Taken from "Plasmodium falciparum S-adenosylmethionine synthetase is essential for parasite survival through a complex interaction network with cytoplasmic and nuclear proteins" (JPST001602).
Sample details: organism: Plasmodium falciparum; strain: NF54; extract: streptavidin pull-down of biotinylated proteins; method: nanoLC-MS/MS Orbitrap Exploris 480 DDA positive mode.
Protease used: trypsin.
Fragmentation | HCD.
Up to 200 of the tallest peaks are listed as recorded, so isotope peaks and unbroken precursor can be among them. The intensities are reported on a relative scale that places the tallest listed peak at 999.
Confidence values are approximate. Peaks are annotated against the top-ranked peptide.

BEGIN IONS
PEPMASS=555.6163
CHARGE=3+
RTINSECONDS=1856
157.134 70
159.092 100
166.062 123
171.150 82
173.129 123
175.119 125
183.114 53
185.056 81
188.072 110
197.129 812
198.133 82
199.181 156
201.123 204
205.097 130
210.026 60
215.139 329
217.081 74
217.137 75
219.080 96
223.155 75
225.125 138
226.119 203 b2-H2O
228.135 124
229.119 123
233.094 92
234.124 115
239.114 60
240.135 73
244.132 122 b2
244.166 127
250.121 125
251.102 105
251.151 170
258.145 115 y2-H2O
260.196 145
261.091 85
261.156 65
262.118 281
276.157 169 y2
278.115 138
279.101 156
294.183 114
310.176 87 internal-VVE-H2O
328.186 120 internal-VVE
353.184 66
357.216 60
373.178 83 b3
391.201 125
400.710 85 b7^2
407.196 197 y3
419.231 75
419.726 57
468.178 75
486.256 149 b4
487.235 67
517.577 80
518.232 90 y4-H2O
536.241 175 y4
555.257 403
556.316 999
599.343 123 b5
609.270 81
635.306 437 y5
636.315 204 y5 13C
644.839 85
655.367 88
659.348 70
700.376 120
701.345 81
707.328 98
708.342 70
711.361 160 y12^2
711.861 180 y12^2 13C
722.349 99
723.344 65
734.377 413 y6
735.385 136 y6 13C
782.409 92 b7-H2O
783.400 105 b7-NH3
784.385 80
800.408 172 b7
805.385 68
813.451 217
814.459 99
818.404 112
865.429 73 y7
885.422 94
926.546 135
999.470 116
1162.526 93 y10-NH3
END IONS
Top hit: DKEIINSMVVEMEK, confident, 99%
PTMs: none; Molecular formula: C70H121N17O25S2; Calculated mass: 1663.8161 Da; Mass error: +6.6 ppm; Bonds covered: 10 of 13; Residues whose order the peaks leave open: D1-K2, N6-S7, E13-K14